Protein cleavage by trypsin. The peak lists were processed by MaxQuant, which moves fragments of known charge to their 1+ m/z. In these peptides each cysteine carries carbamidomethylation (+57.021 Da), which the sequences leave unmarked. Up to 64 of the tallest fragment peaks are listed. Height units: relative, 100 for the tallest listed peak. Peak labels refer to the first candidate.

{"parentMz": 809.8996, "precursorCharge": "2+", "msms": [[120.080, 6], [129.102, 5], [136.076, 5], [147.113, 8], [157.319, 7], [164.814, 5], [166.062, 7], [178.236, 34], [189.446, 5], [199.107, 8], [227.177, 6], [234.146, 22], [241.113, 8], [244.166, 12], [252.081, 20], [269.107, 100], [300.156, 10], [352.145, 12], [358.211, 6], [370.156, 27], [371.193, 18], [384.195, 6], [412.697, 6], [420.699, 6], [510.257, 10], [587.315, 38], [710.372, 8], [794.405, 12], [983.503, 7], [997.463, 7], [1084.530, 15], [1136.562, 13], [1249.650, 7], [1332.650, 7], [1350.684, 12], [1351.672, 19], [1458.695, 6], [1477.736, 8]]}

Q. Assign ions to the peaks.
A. {"imm. F": 120.080, "y1-H2O": 129.102, "y1": 147.113, "y2": 234.146, "a2": 241.113, "b2": 269.107, "b3-H2O": 352.145, "b3": 370.156, "y4": 510.257, "b6": 710.372, "y7": 794.405, "y10": 1136.562, "y11": 1249.650, "y12": 1350.684}

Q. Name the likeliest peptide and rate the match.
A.
#1 MHTINLDGNLFESK 99%

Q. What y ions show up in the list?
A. y1, y2, y4, y7, y10, y11 and y12.